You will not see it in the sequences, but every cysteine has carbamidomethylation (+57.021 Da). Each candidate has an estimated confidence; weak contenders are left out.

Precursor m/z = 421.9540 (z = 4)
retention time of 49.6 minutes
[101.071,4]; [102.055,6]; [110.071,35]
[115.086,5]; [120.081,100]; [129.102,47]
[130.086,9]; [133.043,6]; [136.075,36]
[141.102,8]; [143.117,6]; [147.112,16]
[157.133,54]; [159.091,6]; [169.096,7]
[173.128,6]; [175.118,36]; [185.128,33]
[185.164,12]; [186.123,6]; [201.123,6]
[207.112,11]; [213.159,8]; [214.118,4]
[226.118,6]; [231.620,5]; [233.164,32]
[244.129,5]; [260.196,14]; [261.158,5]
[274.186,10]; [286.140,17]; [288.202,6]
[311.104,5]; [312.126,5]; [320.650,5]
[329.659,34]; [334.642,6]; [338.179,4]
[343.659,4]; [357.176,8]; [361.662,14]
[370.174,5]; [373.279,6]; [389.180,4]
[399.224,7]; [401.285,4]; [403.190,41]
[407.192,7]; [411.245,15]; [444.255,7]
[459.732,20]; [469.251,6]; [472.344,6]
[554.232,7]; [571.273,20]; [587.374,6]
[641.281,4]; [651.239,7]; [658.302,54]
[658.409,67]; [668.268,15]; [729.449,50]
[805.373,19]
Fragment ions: 175.118 y_1; 274.186 y_2; 411.245 y_3; 571.273 y_4; 286.140 y_4^2+; 658.302 y_5; 329.659 y_5^2+; 805.373 y_6; 403.190 y_6^2+; 459.732 y_7^2+; 244.129 b_2; 407.192 b_3; 554.232 b_4; 668.268 b_5; 334.642 b_5^2+; 641.281 y_5-NH3; 320.650 y_5-H2O^2+; 226.118 b_2-H2O; 389.180 b_3-H2O; 651.239 b_5-NH3; 185.164 int. VL-CO; 186.123 int. NV-CO; 213.159 int. VL; 214.118 int. NV; 233.164 int. LF-CO; 261.158 int. LF; 311.104 int. YM(ox); 110.071 imm. H; 120.081 imm. F; 133.043 imm. C(cam); 136.075 imm. Y
Suggested sequence: DKYM(ox)NVLFSCHVR
Reliability: 99%
Intensity explained: 57%
Cleavages seen: 11 of 12
Protein match: Unconventional myosin-Id (MYO1D, O94832)
Protein's organism: Homo sapiens
Measured neutral mass: 1683.787 Da
Residues whose order the peaks leave open: D1-K2

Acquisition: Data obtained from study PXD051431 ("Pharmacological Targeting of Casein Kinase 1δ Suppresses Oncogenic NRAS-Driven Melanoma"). The sample originates from Homo sapiens. Sample details: material: cells; treatment: bait: FLAG-S-USP46; extract: tandem affinity purification (anti-FLAG then S-protein). The digest was prepared with trypsin. Tandem mass spectra were obtained on Q Exactive by means of HCD fragmentation.